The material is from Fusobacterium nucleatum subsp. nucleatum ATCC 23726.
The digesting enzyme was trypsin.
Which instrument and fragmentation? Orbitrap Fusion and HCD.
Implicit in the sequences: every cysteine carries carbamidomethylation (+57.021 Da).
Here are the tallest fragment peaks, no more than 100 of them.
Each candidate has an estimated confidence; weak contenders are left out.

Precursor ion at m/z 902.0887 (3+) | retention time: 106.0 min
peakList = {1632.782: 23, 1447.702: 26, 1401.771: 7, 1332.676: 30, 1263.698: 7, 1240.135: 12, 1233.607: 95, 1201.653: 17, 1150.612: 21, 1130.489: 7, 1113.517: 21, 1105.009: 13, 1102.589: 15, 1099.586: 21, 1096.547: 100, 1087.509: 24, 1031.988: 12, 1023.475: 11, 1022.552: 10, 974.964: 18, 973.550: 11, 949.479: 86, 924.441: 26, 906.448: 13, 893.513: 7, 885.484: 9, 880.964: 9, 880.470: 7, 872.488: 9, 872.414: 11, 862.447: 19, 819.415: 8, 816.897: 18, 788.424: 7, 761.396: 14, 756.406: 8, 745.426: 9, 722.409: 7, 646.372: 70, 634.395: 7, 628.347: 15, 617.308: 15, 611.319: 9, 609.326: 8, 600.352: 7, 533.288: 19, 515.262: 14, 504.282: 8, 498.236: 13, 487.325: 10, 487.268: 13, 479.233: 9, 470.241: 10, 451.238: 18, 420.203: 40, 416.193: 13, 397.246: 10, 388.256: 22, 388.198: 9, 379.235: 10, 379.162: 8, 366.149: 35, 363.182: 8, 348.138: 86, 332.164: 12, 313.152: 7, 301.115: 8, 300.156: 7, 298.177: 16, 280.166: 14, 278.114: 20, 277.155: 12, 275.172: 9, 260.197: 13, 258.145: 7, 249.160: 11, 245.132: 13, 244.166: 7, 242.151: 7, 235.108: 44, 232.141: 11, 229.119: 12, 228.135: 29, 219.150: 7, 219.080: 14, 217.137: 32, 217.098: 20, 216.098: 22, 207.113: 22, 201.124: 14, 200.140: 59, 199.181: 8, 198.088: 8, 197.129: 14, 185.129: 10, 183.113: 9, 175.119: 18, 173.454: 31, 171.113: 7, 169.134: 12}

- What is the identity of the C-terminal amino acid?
  Arginine, symbol R.

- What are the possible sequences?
  FSMIYNTSQGQDVHFSTDLLGMGR
How sure: secure
Other possibilities: -

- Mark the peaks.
  175.119: y1+
232.141: y2+
363.182: y3+
420.203: y4+
533.288: y5+
646.372: y6+
761.396: y7+
862.447: y8+
949.479: y9+
1096.547: y10+
1233.607: y11+
617.308: y11++
1332.676: y12+
1447.702: y13+
1632.782: y15+
816.897: y15++
924.441: y17++
974.964: y18++
1031.988: y19++
1113.517: y20++
235.108: b2+
366.149: b3+
479.233: b4+
872.414: y16-NH3++
1023.475: y19-NH3++
1105.009: y20-NH3++
217.098: b2-H2O+
348.138: b3-H2O+
207.113: a2+
451.238: a4+
171.113: int LG
198.088: int NT-H2O
201.124: int DL-CO
216.098: int NT
217.137: int MI-CO
219.080: int SM
229.119: int DL
245.132: int MI
249.160: int IY-CO
277.155: int IY
278.114: int YN
301.115: int GQD
332.164: int SMI
379.162: int YNT

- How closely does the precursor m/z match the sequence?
  A theoretical m/z of 902.0880 puts the error at +0.8 ppm.

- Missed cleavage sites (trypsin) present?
  None were missed.